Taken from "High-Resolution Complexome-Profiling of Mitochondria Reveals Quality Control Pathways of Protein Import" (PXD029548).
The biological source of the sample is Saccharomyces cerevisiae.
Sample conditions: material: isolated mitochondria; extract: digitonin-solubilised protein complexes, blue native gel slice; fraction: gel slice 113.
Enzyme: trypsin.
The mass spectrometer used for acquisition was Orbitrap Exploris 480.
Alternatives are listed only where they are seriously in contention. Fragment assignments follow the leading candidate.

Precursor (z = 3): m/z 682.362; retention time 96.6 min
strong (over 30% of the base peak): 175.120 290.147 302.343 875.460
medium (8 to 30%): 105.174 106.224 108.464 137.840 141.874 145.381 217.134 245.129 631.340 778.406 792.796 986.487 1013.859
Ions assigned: y1 = 175.120 | y2 = 290.147 | y5 = 631.340 | y6 = 778.406 | y7 = 875.460 | b9 = 986.487 | internal PF-CO = 217.134 | internal PF = 245.129
First choice: SKVNENISNLAPFLIDDR
Probability correct: 90%
Mods: none; Calculated monoisotopic mass: 2044.0589 Da; Protein match: Tyrosine--tRNA ligase, mitochondrial (MSY1, P48527); Observed mass: 2044.064 Da; Stretches of unproven order: S1-N9, L10-A11, L14-D16